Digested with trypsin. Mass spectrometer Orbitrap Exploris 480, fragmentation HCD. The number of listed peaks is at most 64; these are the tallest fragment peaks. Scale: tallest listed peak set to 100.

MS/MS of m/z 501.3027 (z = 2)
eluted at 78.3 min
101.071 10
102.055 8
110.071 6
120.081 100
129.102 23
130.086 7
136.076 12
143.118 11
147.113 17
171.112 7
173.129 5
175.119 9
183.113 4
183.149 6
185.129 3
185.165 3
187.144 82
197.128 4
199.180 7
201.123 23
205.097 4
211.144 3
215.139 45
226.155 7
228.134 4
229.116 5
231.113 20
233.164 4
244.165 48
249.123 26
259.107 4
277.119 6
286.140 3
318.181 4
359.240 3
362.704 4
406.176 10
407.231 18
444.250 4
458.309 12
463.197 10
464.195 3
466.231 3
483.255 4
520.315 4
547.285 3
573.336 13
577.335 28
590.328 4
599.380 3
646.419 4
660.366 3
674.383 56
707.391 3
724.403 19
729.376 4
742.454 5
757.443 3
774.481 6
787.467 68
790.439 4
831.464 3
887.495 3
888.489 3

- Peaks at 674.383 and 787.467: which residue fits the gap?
  The observed gap, 113.084, agrees with the residue mass of leucine or isoleucine (L/I), 113.084.

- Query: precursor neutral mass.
  With 1.00728 as the proton mass, (m/z − 1.00728) × 2 = 1000.591 Da.

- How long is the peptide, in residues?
  The peptide is 9 residues long.

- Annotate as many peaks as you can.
  y1 175.119
y3 359.240
y4 458.309
y5 573.336
y6 674.383
y7 787.467
b2 215.139
b2-H2O 197.128
a2 187.144

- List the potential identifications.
  TLITDVLAR
Assignment confidence: 99%
Close rivals: none
Probably co-isolated: EFFGLYPK [z=2] - y1 147.113, y2 244.165, b2 277.119, y3 407.231, y4 520.315, y5 577.335, y6 724.403